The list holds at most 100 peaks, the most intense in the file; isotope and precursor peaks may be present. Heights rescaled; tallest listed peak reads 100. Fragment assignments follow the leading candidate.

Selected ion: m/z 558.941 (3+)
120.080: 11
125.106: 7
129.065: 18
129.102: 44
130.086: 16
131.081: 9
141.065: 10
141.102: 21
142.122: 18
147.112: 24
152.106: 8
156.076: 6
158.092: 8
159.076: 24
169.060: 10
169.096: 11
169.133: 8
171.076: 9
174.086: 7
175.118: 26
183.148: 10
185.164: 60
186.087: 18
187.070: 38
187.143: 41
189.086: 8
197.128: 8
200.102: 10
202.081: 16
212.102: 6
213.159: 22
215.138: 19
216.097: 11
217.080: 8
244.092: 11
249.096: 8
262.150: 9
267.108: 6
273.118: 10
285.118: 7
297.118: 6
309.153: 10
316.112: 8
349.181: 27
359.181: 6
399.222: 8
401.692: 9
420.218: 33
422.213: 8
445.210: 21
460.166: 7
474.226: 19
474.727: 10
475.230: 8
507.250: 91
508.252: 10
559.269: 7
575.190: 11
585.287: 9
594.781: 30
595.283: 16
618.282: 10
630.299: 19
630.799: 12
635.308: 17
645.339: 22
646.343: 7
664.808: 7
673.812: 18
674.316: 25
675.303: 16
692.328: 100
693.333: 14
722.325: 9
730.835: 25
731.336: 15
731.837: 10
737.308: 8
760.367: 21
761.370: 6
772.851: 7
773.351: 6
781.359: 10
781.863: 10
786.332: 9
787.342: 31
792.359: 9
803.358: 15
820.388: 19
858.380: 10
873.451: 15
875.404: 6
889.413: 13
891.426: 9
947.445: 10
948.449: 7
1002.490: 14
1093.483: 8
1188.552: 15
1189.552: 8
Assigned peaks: 147.112 [y1 +K], 131.081 [y2^2 +N], 645.339 [y6], 760.367 [y7 +D], 873.451 [y8 +L], 1002.490 [y9 +E], 1188.552 [y11 +GE], 594.781 [y11^2], 630.299 [y12^2 +A], 673.812 [y13^2 +S], 730.835 [y14^2 +N], 781.359 [y15^2 +T], 215.138 [b2 +LT], 129.102 [y1-H2O], 130.086 [y1-NH3], 664.808 [y13-H2O^2], 722.325 [y14-NH3^2], 772.851 [y15-NH3^2], 197.128 [b2-H2O], 187.143 [a2], 216.097 [int(SAG)], 273.118 [int(NSA)], 316.112 [int(GEE)], 595.283 [y11^2+i], 630.799 [y12^2+i], 646.343 [y6+i], 674.316 [y13^2+i], 731.336 [y14^2+i], 731.837 [y14^2+2i], 761.370 [y7+i], 773.351 [y15-NH3^2+i], 781.863 [y15^2+i], 1189.552 [y11+i]
ID: LTNSAGEELDGRGNNK
Match confidence: secure
Lower-ranked matches: nothing close
Modifications: none
Elemental formula: C66H111N23O28
Theoretical neutral mass: 1673.7969 Da
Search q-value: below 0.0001
Protein match: Survival of motor neuron-related-splicing factor 30 (TDRD3, A0A671XV42)
Residues: 622-637
Organism: Sparus aurata
Order taken from the database: G6-E7, G11-N14

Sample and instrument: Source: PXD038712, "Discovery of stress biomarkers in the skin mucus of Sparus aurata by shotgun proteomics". Sample species: Sparus aurata. Recorded for this sample: material: skin mucus; treatment: hypoxia. Protease for the digest: trypsin. Acquisition instrument: Q Exactive.